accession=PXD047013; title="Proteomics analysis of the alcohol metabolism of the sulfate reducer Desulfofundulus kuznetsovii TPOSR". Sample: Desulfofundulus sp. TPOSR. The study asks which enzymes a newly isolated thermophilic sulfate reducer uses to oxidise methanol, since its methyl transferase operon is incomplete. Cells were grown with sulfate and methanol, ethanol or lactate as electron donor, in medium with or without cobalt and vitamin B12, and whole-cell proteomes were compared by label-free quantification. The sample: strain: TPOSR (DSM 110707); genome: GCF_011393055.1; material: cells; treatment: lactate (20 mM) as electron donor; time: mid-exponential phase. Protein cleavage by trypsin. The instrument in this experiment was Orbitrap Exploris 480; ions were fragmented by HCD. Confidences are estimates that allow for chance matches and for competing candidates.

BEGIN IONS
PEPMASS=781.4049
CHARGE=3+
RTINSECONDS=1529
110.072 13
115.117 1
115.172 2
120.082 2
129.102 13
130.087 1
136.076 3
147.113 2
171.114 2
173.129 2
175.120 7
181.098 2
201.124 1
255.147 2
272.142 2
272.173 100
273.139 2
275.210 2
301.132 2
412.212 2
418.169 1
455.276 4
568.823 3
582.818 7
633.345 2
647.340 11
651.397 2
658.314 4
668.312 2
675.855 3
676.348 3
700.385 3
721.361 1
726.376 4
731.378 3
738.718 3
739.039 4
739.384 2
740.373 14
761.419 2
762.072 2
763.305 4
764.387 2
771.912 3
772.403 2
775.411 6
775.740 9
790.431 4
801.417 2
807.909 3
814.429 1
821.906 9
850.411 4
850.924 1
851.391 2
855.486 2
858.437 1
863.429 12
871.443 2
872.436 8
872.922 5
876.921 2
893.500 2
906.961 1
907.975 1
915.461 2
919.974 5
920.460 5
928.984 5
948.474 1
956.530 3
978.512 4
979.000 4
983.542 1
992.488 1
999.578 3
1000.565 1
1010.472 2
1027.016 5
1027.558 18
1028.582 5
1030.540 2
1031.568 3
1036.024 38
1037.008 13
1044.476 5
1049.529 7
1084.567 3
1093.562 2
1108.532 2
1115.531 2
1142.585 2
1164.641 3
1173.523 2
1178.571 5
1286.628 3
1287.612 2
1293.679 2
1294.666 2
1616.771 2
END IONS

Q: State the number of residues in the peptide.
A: It contains 21 residues.

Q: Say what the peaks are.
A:
y1 +R 175.120
y2 +P 272.173
y6 700.385
y8 +EY 992.488
y9 +G 1049.529
y10 +E 1178.571
y11++ +H 658.314
b4 455.276
b6 +PV 651.397
b8 +GF 855.486
b9 +T 956.530
b10 +A 1027.558
b11 +H 1164.641
b11++ 582.818
b12 +E 1293.679
b12++ 647.340
b13++ +G 675.855
b14++ +E 740.373
b15++ +Y 821.906
b16++ +T 872.436
b17++ +I 928.984
b18++ +V 978.512
b19++ +D 1036.024
y2-NH3 255.147
y14-H2O 1616.771
b14-H2O++ 731.378
b16-H2O++ 863.429
b17-H2O++ 919.974
b17-NH3++ 920.460
b19-H2O++ 1027.016
a10 999.578
precursor-H2O+++ 775.411
precursor-NH3+++ 775.740
imm H 110.072
imm F 120.082
imm Y 136.076

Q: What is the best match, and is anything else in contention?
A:
1. GQLRPVGFTAHEGEYTIVDPR [0.99]

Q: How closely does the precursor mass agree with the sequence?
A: From the calculated m/z, 781.4011, an error of +4.9 ppm follows.

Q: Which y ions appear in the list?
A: y1, y2, y6, y8, y9, y10 and y11.

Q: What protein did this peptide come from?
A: Radical SAM superfamily enzyme YgiQ, UPF0313 family (SAMN02745219_03348, A0A1M6M6W0, Desulfofundulus thermosubterraneus), residues 404 to 424.

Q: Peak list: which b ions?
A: b4, b6, b8, b9, b10, b11, b12, b13, b14, b15, b16, b17, b18 and b19.